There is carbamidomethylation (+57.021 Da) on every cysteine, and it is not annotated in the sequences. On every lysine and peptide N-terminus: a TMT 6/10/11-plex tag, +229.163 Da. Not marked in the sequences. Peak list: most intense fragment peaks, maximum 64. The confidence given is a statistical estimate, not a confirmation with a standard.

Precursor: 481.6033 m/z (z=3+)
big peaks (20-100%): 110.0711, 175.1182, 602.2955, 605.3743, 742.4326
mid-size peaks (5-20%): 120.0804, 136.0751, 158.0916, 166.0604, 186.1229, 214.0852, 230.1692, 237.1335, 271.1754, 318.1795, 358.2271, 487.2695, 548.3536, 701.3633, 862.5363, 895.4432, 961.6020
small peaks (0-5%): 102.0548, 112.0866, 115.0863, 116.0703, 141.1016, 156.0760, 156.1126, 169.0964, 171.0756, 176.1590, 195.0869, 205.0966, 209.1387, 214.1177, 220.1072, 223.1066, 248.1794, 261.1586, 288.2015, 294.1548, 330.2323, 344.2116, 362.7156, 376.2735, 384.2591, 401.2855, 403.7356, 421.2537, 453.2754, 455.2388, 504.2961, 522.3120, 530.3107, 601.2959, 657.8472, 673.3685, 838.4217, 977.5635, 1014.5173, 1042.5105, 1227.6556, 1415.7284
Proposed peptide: QEDVHGFLLR
Chance of being right: 99%
Calculated mass: 1441.7881 Da
Share of listed intensity explained: 81%
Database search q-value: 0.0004
Measured neutral mass: 1441.788 Da
Order not shown by the fragments: none
Peak assignments:
- 102.0548: immonium E
- 110.0711: immonium H
- 112.0866: immonium R-NH3
- 120.0804: immonium F
- 158.0916: y1-NH3
- 175.1182: y1
- 195.0869: int HG
- 205.0966: int GF
- 209.1387: int VH-CO
- 230.1692: tag ion
- 237.1335: int VH
- 261.1586: int FL
- 271.1754: y2-NH3
- 288.2015: y2
- 294.1548: int VHG
- 318.1795: int GFL
- 330.2323: a1
- 358.2271: b1
- 384.2591: y3-NH3
- 401.2855: y3
- 421.2537: y7^2
- 455.2388: int HGFL
- 487.2695: b2
- 548.3536: y4
- 602.2955: b3
- 605.3743: y5
- 673.3685: a4
- 701.3633: b4
- 742.4326: y6
- 838.4217: b5
- 895.4432: b6
- 1014.5173: a7
- 1042.5105: b7

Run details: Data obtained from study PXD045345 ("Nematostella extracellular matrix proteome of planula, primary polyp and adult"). The origin of the sample is Nematostella vectensis. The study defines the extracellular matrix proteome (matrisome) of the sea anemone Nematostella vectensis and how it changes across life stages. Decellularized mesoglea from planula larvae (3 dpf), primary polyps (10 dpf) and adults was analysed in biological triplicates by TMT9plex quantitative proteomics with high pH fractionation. Conditions of this sample: material: decellularized mesoglea (extracellular matrix). The proteins underwent trypsin digestion. Spectra from Q Exactive.